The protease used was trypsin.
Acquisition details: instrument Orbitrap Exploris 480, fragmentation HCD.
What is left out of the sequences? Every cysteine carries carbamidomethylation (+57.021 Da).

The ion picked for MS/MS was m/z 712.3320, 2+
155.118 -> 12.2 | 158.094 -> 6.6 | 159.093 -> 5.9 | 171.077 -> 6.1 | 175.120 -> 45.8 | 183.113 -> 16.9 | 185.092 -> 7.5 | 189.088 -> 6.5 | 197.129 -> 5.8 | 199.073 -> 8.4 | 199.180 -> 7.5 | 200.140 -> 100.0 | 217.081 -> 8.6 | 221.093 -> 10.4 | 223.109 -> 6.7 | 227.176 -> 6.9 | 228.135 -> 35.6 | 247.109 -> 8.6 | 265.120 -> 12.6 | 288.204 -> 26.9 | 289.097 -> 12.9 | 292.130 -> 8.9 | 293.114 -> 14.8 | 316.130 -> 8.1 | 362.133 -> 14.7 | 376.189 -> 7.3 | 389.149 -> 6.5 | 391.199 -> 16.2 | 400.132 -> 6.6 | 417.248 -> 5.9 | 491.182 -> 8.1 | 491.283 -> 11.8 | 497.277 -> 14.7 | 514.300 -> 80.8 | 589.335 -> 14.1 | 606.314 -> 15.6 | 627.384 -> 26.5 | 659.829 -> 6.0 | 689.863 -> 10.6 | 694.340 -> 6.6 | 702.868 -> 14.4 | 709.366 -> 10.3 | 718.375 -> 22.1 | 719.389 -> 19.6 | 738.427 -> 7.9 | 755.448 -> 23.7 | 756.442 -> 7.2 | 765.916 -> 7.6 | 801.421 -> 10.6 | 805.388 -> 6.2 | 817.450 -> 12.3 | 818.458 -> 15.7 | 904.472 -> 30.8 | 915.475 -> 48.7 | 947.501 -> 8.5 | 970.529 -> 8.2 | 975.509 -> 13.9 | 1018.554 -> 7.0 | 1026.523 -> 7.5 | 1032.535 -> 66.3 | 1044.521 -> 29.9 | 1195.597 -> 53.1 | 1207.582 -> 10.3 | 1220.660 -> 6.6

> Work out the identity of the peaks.
175.120: y1 +R, 288.204: y2 +L, 417.248: y3 +E, 514.300: y4 +P, 627.384: y5 +L, 755.448: y6 +Q, 915.475: y7 +C, 1044.521: y8 +E, 1207.582: y9 +Y, 217.081: b2 +ES, 158.094: y1-NH3, 497.277: y4-NH3, 199.073: b2-H2O, 362.133: b3-H2O, 491.182: b4-H2O, 189.088: a2

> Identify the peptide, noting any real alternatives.
ESYECQLPELR, 99%
Likely interfering peptide: NLYGASVEATIER/2 at m/z 711.87, with 228.135: b2, 391.199: b3, 589.335: y5, 718.375: y6, 817.450: y7, 904.472: y8, 975.509: y9, 1032.535: y10, 1195.597: y11